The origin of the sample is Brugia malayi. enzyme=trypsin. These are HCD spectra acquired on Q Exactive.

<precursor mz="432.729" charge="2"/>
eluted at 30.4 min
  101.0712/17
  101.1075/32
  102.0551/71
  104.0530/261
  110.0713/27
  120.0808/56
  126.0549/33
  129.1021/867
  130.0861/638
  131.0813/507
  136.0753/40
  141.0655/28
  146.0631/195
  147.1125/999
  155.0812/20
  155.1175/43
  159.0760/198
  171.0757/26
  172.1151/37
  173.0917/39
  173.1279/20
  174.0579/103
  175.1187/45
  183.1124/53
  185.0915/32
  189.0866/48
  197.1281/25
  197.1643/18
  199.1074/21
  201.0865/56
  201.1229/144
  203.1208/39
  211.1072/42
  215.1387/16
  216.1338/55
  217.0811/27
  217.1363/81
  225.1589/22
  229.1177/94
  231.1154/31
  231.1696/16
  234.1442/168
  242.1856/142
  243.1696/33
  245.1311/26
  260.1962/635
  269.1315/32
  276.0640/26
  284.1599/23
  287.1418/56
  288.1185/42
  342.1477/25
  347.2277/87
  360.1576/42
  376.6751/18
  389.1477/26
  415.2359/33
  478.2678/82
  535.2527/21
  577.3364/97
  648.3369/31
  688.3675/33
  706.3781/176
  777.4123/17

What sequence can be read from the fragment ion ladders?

For the precursor at m/z 432.729 in charge state 2+, the neutral mass is 863.443 Da.

The y series is read from the C-terminus and starts from water plus a proton (19.018):
y1 147.1125: +128.0947 = K
y2 234.1442: +87.0317 = S
y3 347.2277: +113.0835 = L/I
y4 478.2678: +131.0401 = M
y5 577.3364: +99.0686 = V
y6 706.3781: +129.0417 = E
y7 777.4123: +71.0342 = A
Difference between MH+ and the last y ion: 87.04 = S

b series, N-terminal end first, starting from the mass of a proton (1.007):
b2 159.0760: +158.0687 = a gap, perhaps A + S, or G + T
b3 288.1185: +129.0425 = E

Matched peptide: SAEVMLSK. Calculated mass: 863.442 Da. The mass differences alone cannot distinguish L from I.

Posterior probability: 99%
Fragment matches: 101.11 imm K | 102.06 imm E | 104.05 imm M | 129.10 y(1)-H2O | 130.09 y(1)-NH3 | 131.08 a(2) | 141.07 b(2)-H2O | 147.11 y(1) | 159.08 b(2) | 173.09 AE-CO internal | 173.13 LS-CO internal | 183.11 LS-H2O internal | 201.09 AE internal | 201.12 LS internal | 203.12 VM-CO internal | 211.11 EV-H2O internal | 216.13 y(2)-H2O | 217.14 ML-CO internal | 229.12 EV internal | 231.12 VM internal | 234.14 y(2) | 245.13 ML internal | 288.12 b(3) | 342.15 EVM-H2O internal | 347.23 y(3) | 360.16 EVM internal | 478.27 y(4) | 577.34 y(5) | 688.37 y(6)-H2O | 706.38 y(6) | 777.41 y(7)